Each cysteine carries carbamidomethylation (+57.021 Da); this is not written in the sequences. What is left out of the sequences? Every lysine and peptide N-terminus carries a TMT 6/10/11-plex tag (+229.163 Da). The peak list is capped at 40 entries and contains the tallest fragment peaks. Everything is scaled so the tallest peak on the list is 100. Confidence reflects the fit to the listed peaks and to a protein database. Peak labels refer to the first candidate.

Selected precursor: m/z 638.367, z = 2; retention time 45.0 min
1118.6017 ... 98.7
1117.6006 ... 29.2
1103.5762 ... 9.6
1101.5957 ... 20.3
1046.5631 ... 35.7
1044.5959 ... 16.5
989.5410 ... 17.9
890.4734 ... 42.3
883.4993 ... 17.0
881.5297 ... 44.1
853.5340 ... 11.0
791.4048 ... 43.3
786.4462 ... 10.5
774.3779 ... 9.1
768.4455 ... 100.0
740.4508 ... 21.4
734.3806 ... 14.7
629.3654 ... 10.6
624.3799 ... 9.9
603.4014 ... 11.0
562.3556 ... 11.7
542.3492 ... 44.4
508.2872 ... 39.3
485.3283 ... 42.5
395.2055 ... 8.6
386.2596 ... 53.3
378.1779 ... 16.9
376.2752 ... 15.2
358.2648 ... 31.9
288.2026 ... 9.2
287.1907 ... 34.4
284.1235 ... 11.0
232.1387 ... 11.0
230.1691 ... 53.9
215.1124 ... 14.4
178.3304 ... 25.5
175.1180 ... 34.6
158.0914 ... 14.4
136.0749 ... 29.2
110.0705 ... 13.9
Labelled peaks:
m/z 175.1180: y1
m/z 232.1387: y2
m/z 395.2055: y3
m/z 508.2872: y4
m/z 734.3806: y6
m/z 791.4048: y7
m/z 890.4734: y8
m/z 989.5410: y9
m/z 287.1907: b1
m/z 386.2596: b2
m/z 485.3283: b3
m/z 542.3492: b4
m/z 768.4455: b6
m/z 881.5297: b7
m/z 1044.5959: b8
m/z 158.0914: y1-NH3
m/z 215.1124: y2-NH3
m/z 378.1779: y3-NH3
m/z 774.3779: y7-NH3
m/z 358.2648: a2
m/z 740.4508: a6
m/z 853.5340: a7
m/z 629.3654: prec-H2O²⁺
m/z 284.1235: GPE internal
m/z 136.0749: imm(Y)
m/z 230.1691: whole tag
Candidates, best first:
1) GVVGPELYGR - confident, 99%
Formula: C55[13C]4H95N14[15N]O16 | Taxon: Homo sapiens | Order not shown by the fragments: P5-E6

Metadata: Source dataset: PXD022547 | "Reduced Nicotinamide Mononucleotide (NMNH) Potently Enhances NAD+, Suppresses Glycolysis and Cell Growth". The sample derives from Homo sapiens. The study tests whether reduced nicotinamide mononucleotide (NMNH) raises NAD+ and NADH more strongly than NMN and how it affects glycolysis, the TCA cycle and cell growth. Proteomics of human cultured cells treated with NMNH or control used TMT sixplex labelling, so each run holds a mix of conditions, apparently split into HPLC fractions. Sample conditions: material: cultured cells. Peptides were produced with trypsin as the protease. For these measurements the instrument was Orbitrap Fusion Lumos and fragmentation was done by HCD.